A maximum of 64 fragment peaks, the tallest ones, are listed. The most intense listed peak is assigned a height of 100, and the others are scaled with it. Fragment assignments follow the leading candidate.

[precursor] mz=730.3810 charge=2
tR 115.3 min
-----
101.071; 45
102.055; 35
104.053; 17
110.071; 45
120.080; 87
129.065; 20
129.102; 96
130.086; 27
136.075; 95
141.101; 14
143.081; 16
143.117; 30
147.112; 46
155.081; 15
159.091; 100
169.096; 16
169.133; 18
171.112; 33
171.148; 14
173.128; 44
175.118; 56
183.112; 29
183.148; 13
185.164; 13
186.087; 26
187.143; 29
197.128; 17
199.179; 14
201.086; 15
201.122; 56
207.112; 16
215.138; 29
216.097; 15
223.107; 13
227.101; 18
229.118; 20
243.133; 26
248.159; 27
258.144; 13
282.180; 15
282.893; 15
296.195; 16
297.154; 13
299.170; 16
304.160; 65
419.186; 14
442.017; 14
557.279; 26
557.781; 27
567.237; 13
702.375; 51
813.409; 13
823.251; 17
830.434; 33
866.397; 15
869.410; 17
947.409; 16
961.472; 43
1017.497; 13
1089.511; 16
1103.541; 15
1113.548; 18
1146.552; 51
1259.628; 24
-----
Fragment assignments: y1+ +R (175.118); y2+ +E (304.160); y3+ +D (419.186); y6+ +GLL (702.375); y7+ +Q (830.434); y8+ +M (961.472); y10+ +GQ (1146.552); y11+ +L (1259.628); b2+ +VT (201.122); y7-NH3+ (813.409); b2-H2O+ (183.112); b3-H2O+ (296.195); a2+ (173.128); LGQ internal (299.170); imm. Q (101.071); imm. E (102.055); imm. M (104.053)
Potential peptides:
- VTLGQMQGLLDER, 99%
Elemental formula: C61H106N18O21S
Theoretical neutral mass: 1458.7501 Da
Mass error: -1.8 ppm
Bond coverage: 8 of 12
Protein's organism: Sparus aurata
Neutral mass: 1458.747 Da
Order not fixed by the main ion series: V1-T2, G4-Q5, G8-L10

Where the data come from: The sample was taken from Sparus aurata. Sample conditions: material: skin mucus; treatment: repeated net-handling. The protease here was trypsin. Spectrometer: Q Exactive.